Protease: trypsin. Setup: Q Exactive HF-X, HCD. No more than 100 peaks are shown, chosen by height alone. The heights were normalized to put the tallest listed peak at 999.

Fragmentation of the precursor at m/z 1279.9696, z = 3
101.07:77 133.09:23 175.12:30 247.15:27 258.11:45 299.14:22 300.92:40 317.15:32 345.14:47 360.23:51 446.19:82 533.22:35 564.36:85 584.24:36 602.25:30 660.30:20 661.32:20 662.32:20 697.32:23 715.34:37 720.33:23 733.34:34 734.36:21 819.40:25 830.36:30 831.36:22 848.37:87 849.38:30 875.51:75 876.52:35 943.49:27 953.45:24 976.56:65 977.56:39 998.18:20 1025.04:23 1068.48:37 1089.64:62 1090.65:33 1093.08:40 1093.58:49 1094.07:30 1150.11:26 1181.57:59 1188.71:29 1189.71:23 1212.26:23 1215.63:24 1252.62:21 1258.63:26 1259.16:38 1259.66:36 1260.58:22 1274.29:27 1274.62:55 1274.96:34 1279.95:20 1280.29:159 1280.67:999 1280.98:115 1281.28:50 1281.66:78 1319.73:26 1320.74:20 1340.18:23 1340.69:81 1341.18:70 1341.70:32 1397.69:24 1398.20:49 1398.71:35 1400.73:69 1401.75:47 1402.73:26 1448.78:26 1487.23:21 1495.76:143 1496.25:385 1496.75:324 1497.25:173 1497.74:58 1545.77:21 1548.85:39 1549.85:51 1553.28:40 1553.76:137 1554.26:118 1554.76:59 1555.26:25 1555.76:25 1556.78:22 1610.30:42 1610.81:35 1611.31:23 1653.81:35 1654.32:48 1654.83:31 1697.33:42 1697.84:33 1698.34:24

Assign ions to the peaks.
y1+ +R: 175.12
y4+ +YLL: 564.36
y7+ +PVD: 875.51
y8+ +T: 976.56
y9+ +I: 1089.64
y10+ +V: 1188.71
y11+ +M: 1319.73
y12+ +E: 1448.78
y18++: 1093.08
y21++ +SML: 1258.63
y22++ +Y: 1340.18
y23++ +D: 1397.69
y25++ +PV: 1495.76
y26++ +D: 1553.28
b3+ +TSQ: 317.15
b4+ +E: 446.19
b5+ +S: 533.22
b7+ +SL: 733.34
b8+ +D: 848.37
y25-NH3++: 1487.23
b3-H2O+: 299.14
b6-H2O+: 602.25
b7-H2O+: 715.34
b8-H2O+: 830.36
parent-NH3+++: 1274.29
internal SQE: 345.14
Imm-Q: 101.07
b8-H2O+ M+1: 831.36
b8+ M+1: 849.38
y7+ M+1: 876.52
y8+ M+1: 977.56
y9+ M+1: 1090.65
y18++ M+1: 1093.58
y10+ M+1: 1189.71
parent-NH3+++ M+1: 1274.62
parent-NH3+++ M+2: 1274.96
y11+ M+1: 1320.74
y23++ M+1: 1398.20
y23++ M+2: 1398.71
y25++ M+1: 1496.25
y25++ M+2: 1496.75
y25++ M+3: 1497.25

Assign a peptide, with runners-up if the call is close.
TSQESSLDPVDYSMLHYGLEHEMVITPVDYLLR - 0.99

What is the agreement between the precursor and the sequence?
Since the calculated m/z is 1279.9499, the error works out to +15.4 ppm.

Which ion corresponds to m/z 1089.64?
m/z 1089.64 is labelled y9+, which refers to the last 9 residues (ITPVDYLLR), charge 1+.